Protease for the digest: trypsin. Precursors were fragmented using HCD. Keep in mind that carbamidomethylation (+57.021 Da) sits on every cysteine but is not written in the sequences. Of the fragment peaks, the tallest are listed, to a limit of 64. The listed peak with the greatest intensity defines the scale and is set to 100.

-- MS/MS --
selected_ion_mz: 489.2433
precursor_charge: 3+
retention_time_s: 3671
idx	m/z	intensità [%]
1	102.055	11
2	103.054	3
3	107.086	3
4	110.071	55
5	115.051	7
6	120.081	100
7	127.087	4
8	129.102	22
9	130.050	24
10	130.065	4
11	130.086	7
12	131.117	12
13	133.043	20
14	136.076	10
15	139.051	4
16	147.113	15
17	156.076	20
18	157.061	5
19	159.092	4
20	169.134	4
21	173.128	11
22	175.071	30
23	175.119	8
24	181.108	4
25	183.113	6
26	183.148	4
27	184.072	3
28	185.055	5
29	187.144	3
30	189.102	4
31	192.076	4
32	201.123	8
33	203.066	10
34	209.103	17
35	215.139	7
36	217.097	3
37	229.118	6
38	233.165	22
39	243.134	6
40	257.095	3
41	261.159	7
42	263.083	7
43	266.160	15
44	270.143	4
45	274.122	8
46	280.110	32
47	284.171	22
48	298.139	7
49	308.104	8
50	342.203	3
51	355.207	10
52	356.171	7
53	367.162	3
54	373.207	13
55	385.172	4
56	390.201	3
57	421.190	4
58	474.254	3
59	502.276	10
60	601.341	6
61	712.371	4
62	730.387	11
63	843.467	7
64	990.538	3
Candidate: DSLCFIEVFAHK
How sure: 0.99
Could also be: none
Elemental formula: C67H100N16O19S | Theoretical neutral mass: 1464.7071 Da | Precursor mass error: +0.6 ppm | Intensity explained: 76% | Measured neutral mass: 1464.708 Da | Order not shown by the fragments: D1-S2, L3-C4
Annotated peaks: immonium E at 102.055 | immonium H at 110.071 | immonium F at 120.081 | y1-H2O at 129.102 | y1-NH3 at 130.086 | immonium C(cam) at 133.043 | y1 at 147.113 | internal SL-CO at 173.128 | a2 at 175.071 | internal AH-CO at 181.108 | internal SL-H2O at 183.113 | b2-H2O at 185.055 | internal SL at 201.123 | b2 at 203.066 | internal AH at 209.103 | internal IE-CO at 215.139 | internal EV at 229.118 | internal FI-CO at 233.165 | internal IE at 243.134 | internal FI at 261.159 | y2-H2O at 266.160 | internal LC at 274.122 | internal CF-CO at 280.110 | y2 at 284.171 | b3-H2O at 298.139 | internal CF at 308.104 | internal IEV at 342.203 | y3 at 355.207 | internal FAH at 356.171 | internal FIE at 390.201 | internal LCF at 421.190 | y4 at 502.276 | y5 at 601.341 | y6-H2O at 712.371 | y6 at 730.387 | y7 at 843.467 | y8 at 990.538